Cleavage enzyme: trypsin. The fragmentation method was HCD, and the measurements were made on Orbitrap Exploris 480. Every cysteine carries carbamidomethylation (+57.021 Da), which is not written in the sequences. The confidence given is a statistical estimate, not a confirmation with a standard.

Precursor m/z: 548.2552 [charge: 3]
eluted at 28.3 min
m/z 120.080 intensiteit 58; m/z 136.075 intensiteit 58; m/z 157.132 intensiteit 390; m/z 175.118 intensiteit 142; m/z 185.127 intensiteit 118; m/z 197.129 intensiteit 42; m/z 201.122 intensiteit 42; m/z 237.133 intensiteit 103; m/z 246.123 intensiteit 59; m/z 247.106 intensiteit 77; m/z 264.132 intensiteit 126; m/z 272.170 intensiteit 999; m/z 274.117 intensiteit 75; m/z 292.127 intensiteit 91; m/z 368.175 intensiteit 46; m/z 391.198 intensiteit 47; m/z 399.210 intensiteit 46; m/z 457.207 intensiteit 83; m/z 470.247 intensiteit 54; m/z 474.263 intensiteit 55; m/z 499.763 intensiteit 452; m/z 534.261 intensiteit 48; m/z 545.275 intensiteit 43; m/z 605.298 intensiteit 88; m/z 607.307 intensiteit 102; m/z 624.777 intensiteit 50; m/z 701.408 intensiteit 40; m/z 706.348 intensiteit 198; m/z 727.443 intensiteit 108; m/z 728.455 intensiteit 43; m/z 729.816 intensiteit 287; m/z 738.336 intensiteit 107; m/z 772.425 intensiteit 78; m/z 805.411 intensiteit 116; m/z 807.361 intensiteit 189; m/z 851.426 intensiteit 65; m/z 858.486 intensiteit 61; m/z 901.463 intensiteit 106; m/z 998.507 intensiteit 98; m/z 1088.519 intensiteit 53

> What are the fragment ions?
499.763 [y8^2+] | 157.132 [a2] | 729.816 [y13^2+] | 175.118 [y1] | 185.127 [b2] | 738.336 [y6] | 607.307 [y5] | 998.507 [y8] | 851.426 [y7] | 120.080 [immonium F] | 470.247 [y4] | 399.210 [y3]

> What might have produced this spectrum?
ALGGGCEFIMHASHR
Confidence: high, 99%

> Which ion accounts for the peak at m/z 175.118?
The ion y1 accounts for m/z 175.118: the last residue (R), charge 1+.